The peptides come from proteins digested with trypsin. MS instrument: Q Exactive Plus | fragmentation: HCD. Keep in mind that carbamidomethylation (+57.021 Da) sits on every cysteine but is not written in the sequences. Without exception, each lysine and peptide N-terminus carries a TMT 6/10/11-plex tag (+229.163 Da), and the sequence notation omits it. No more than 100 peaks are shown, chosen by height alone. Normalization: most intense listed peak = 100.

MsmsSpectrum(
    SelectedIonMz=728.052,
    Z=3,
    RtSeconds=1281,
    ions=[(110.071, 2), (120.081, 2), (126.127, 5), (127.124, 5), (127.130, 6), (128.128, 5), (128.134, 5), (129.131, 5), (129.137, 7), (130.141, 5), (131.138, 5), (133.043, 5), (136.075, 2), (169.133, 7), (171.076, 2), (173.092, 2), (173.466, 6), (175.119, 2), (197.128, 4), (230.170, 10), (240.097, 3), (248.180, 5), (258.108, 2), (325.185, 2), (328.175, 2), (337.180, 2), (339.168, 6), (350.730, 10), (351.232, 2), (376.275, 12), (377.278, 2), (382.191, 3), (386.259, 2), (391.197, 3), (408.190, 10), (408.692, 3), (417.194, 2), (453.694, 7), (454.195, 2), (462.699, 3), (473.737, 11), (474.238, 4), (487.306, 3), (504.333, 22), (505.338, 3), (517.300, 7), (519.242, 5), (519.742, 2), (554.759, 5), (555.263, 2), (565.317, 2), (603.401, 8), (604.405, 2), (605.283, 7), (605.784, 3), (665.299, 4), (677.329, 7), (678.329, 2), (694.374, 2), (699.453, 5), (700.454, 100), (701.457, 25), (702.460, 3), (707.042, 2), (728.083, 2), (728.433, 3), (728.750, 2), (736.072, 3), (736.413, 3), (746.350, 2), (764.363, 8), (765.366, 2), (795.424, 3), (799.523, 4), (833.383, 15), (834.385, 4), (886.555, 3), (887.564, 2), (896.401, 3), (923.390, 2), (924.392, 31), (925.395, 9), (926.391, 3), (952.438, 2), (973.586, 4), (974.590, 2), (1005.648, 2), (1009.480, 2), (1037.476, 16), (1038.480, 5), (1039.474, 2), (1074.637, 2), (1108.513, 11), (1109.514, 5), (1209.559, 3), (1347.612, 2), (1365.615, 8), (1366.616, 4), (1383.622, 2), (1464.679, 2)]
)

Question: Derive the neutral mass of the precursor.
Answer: Take the m/z, subtract 1.00728, multiply what remains by 3, and you get 2181.134 Da.

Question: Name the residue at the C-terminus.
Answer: Lysine, K.

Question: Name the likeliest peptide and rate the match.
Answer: GVMCSCLATSSVPVQK (confident, 99%)

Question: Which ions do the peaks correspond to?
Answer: 126.127 -> reporter ion, 127.124 -> reporter ion, 127.130 -> reporter ion, 128.128 -> reporter ion, 128.134 -> reporter ion, 129.131 -> reporter ion, 129.137 -> reporter ion, 130.141 -> reporter ion, 131.138 -> reporter ion, 133.043 -> imm(C(cam)), 169.133 -> int(VP-CO), 173.092 -> int(AT), 197.128 -> int(VP), 230.170 -> intact tag, 325.185 -> int(PVQ), 350.730 -> y4²⁺, 351.232 -> y4²⁺ iso1, 376.275 -> y1, 377.278 -> y1 iso1, 386.259 -> b2, 504.333 -> y2, 505.338 -> y2 iso1, 517.300 -> b3, 603.401 -> y3, 604.405 -> y3 iso1, 677.329 -> b4, 678.329 -> b4 iso1, 700.454 -> y4, 701.457 -> y4 iso1, 702.460 -> y4 iso2, 746.350 -> b5-H2O, 764.363 -> b5, 765.366 -> b5 iso1, 799.523 -> y5, 886.555 -> y6, 887.564 -> y6 iso1, 896.401 -> a6, 924.392 -> b6, 925.395 -> b6 iso1, 926.391 -> b6 iso2, 973.586 -> y7, 974.590 -> y7 iso1, 1009.480 -> a7, 1037.476 -> b7, 1038.480 -> b7 iso1, 1039.474 -> b7 iso2, 1074.637 -> y8, 1108.513 -> b8, 1109.514 -> b8 iso1, 1209.559 -> b9, 1365.615 -> b11-H2O, 1366.616 -> b11-H2O iso1, 1383.622 -> b11, 1464.679 -> b12-H2O

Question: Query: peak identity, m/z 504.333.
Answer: m/z 504.333: y2, the last 2 residues (QK), charge 1+.